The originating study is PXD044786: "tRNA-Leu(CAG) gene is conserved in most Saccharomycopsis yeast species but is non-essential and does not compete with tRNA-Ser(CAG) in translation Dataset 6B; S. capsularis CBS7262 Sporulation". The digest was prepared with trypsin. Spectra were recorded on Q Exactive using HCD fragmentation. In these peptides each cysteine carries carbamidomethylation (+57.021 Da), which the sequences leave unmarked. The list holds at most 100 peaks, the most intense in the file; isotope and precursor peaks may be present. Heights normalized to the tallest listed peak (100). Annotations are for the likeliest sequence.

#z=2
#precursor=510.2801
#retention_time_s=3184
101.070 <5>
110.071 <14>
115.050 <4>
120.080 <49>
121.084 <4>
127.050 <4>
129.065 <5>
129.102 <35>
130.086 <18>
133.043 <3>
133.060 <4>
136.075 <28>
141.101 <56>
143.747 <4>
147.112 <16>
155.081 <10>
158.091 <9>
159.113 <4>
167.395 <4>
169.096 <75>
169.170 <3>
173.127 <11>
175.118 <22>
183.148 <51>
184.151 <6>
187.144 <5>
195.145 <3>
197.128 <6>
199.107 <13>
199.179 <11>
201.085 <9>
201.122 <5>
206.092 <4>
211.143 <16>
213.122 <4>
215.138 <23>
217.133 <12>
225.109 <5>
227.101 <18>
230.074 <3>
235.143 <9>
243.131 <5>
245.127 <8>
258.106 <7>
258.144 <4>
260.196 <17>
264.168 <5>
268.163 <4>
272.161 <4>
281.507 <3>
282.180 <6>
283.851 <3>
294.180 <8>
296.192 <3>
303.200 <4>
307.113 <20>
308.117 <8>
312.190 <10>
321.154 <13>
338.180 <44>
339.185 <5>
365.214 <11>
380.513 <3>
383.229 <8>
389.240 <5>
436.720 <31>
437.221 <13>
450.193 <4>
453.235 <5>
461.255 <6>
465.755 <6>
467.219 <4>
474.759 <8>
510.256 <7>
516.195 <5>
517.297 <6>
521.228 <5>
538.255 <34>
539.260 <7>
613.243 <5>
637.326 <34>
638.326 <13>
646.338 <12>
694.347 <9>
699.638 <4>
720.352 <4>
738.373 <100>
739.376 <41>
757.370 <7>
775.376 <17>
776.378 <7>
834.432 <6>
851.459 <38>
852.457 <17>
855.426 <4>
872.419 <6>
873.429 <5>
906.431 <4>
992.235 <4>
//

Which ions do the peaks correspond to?
136.075 [imm Y], 141.101 [a2], 158.091 [y1-NH3], 169.096 [b2], 173.127 [TV-CO internal], 175.118 [y1], 183.148 [PI-CO internal], 184.151 [PI-CO internal iso1], 187.144 [IT-CO internal], 197.128 [IT-H2O internal], 201.085 [AE internal], 201.122 [TV internal], 211.143 [PI internal], 215.138 [IT internal], 264.168 [b3-H2O], 272.161 [TVA internal], 282.180 [b3], 294.180 [PIT-H2O internal], 312.190 [PIT internal], 321.154 [y2-NH3], 338.180 [y2], 339.185 [y2 iso1], 365.214 [b4-H2O], 383.229 [b4], 450.193 [y3-NH3], 465.755 [y8-H2O 2+], 467.219 [y3], 474.759 [y8 2+], 521.228 [y4-NH3], 538.255 [y4], 539.260 [y4 iso1], 637.326 [y5], 638.326 [y5 iso1], 738.373 [y6], 739.376 [y6 iso1], 834.432 [y7-NH3], 851.459 [y7], 852.457 [y7 iso1]

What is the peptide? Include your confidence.
1) APITVAEYR, probability 99%